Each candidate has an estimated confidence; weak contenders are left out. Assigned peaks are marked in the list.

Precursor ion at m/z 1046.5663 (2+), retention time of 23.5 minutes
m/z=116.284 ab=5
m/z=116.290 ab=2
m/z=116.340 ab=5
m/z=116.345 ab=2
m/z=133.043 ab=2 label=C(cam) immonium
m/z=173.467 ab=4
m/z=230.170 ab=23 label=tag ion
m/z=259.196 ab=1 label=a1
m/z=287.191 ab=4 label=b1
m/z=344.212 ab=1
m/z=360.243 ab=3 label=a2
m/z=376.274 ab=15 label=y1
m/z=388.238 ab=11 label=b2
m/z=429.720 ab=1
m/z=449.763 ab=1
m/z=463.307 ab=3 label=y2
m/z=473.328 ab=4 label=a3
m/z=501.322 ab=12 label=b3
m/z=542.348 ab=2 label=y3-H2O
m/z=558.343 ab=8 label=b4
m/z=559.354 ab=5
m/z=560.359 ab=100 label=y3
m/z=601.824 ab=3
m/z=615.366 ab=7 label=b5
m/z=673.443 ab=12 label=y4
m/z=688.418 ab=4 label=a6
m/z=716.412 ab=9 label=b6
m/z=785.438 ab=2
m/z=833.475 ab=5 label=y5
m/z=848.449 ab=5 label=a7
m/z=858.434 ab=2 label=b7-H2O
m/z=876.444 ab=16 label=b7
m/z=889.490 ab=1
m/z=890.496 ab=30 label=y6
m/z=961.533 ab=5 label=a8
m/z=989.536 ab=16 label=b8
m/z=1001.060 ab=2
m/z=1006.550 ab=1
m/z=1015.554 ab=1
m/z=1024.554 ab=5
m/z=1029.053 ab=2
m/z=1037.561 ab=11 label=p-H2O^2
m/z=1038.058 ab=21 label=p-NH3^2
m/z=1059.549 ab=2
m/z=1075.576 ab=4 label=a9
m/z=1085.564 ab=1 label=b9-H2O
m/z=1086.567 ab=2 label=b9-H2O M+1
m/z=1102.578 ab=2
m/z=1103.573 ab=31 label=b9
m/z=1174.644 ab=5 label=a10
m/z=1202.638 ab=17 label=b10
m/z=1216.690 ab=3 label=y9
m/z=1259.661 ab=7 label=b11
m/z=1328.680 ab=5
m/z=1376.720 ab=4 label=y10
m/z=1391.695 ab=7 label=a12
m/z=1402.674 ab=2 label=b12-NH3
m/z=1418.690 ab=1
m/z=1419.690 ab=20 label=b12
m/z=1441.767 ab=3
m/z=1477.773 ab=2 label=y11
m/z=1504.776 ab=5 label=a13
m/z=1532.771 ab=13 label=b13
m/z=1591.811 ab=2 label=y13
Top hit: (tmt)-GTLGGTC(cam)LNVGC(cam)IPSK(tmt)
Confidence: almost certain
Modifications: a TMT 6/10/11-plex tag on the N-terminus, carbamidomethylation on C7, carbamidomethylation on C12 and a TMT 6/10/11-plex tag on K16; Bond coverage: 15 of 15; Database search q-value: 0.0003; Source protein: Dihydrolipoamide dehydrogenase (CTHT_0048590, G0SB20); Protein positions: 72-87; Taxon: Chaetomium thermophilum; Precursor neutral mass: 2091.118 Da; Order not fixed by the main ion series: none

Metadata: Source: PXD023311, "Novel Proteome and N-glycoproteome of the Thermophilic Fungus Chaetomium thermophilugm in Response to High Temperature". Species: Thermochaetoides thermophila. Sample details: strain: CGMCC 3.17990; material: mycelium; medium: CCM medium; time: 3 days growth; temperature: 30, 50 and 55 °C mixed in one TMT set; fraction: 4. Protein cleavage by trypsin. The spectra come from Q Exactive Plus, and fragmentation was by HCD.